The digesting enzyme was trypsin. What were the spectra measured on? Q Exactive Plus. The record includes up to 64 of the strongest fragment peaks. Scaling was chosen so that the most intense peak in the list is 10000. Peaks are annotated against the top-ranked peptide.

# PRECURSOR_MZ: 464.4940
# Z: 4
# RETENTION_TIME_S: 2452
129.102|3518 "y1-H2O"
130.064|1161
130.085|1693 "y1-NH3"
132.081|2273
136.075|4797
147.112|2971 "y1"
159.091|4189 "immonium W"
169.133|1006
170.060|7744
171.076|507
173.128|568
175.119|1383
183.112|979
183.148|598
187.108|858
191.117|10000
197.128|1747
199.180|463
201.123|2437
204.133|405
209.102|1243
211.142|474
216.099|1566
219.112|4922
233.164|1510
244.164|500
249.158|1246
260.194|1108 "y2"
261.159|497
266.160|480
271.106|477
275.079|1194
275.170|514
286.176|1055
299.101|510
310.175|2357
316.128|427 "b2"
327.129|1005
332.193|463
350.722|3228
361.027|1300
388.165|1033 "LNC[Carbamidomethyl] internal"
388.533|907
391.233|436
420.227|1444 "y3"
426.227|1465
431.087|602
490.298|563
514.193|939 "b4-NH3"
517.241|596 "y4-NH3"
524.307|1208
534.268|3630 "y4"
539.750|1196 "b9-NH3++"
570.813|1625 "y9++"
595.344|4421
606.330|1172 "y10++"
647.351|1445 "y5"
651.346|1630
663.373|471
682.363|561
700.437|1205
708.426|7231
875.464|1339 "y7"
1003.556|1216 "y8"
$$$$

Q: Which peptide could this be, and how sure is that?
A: WESQIAHKDILNC[Carbamidomethyl]LK [very high]

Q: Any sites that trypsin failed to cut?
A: 1; cleavage was missed after K8.

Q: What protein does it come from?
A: Uncharacterized protein (TGGT1_268835, S7V493), residues 200 to 214.

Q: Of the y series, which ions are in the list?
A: y1, y2, y3, y4, y5, y7, y8, y9 and y10.

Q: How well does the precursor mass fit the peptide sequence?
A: By calculation the m/z is 464.4937, which means an error of +0.6 ppm.